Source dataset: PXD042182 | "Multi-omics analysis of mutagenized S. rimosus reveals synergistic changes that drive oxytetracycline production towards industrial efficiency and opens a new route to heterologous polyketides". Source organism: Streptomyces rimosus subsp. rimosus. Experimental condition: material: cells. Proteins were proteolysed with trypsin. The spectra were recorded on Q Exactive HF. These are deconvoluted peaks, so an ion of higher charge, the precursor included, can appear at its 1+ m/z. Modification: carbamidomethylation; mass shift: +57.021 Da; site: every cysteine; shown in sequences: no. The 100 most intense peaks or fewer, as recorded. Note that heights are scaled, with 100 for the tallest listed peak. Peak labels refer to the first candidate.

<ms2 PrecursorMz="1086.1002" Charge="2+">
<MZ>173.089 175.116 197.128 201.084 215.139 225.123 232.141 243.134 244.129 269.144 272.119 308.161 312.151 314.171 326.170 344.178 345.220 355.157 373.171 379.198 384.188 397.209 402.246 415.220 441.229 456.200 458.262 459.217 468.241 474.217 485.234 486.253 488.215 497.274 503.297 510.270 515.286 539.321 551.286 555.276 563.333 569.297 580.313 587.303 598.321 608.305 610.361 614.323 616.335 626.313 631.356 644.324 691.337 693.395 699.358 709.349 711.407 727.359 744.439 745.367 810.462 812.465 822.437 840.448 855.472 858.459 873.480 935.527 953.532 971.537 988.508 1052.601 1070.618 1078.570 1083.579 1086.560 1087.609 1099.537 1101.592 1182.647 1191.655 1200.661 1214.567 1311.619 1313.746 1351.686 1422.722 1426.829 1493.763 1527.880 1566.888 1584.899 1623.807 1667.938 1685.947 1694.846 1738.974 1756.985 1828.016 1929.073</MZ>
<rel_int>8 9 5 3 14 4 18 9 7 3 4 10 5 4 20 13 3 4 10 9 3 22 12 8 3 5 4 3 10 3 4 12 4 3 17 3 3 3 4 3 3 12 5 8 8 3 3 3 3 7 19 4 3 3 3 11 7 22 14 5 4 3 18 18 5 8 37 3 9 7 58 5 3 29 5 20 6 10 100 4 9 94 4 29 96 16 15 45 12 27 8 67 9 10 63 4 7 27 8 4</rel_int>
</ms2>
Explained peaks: {"175.116": "y1", "232.141": "y2", "345.220": "y3", "402.246": "y4", "503.297": "y5", "631.356": "y6", "744.439": "y7", "873.480": "y8", "988.508": "y9", "1101.592": "y10", "1200.661": "y11", "1313.746": "y12", "1426.829": "y13", "1527.880": "y14", "1584.899": "y15", "1685.947": "y16", "1756.985": "y17", "1828.016": "y18", "1929.073": "y19", "243.134": "b2", "344.178": "b3", "415.220": "b4", "486.253": "b5", "587.303": "b6", "644.324": "b7", "745.367": "b8", "858.459": "b9", "971.537": "b10", "1070.618": "b11", "614.323": "y6-NH3", "855.472": "y8-H2O", "1083.579": "y10-H2O", "1182.647": "y11-H2O", "1566.888": "y15-H2O", "1667.938": "y16-H2O", "1738.974": "y17-H2O", "225.123": "b2-H2O", "326.170": "b3-H2O", "397.209": "b4-H2O", "468.241": "b5-H2O", "569.297": "b6-H2O", "626.313": "b7-H2O", "727.359": "b8-H2O", "840.448": "b9-H2O", "953.532": "b10-H2O", "1052.601": "b11-H2O", "215.139": "a2", "458.262": "a5", "616.335": "a7", "244.129": "internal-TAA"}
Match: EITAATGTLLVLDEIQTGIGR (confidence 99%)
PTMs: none
Elemental formula: C94H163N25O33
Error: +0.6 ppm
Explained intensity: 74%
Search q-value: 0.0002
Protein: Acetylornithine aminotransferase (argD2, A0ABY3ZAG6)
Location: 217-237
Measured neutral mass: 2170.186 Da